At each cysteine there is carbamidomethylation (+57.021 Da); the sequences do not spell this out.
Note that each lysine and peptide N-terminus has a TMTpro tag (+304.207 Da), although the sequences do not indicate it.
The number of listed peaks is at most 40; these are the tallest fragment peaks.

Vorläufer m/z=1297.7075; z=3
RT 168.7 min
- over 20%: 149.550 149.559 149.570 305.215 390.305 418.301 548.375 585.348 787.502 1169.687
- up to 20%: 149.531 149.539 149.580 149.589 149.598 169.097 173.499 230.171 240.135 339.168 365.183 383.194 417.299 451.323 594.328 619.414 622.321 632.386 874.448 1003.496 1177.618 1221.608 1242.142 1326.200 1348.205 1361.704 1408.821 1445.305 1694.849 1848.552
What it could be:
#1 LPEDDEPPARPPAPAGASPLAEPAAPPSTPAAPK (confidence 90%)
Formula: C162[13C]14H278N40[15N]4O54
Calculated mass: 3890.0711 Da
Precursor mass error: +7.6 ppm
Backbone bonds with an ion: 11 of 33
Assignments: y2 548.38, b1 418.30, y9 1169.69, y5 787.50, y9^2 585.35, a1 390.31, whole tag 305.22, y3 619.41, b22^2 1242.14, internal PA 169.10, y1 451.32, b5 874.45, b25^2 1361.70, y12 1408.82, b6 1003.50, b24^2 1326.20, internal PPST 383.19, b21^2 1177.62, internal APA 240.14

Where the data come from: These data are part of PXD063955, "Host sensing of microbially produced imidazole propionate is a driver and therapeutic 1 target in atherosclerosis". Derived from Mus musculus. Enzyme: trypsin. For these measurements the instrument was Orbitrap Fusion and fragmentation was done by HCD.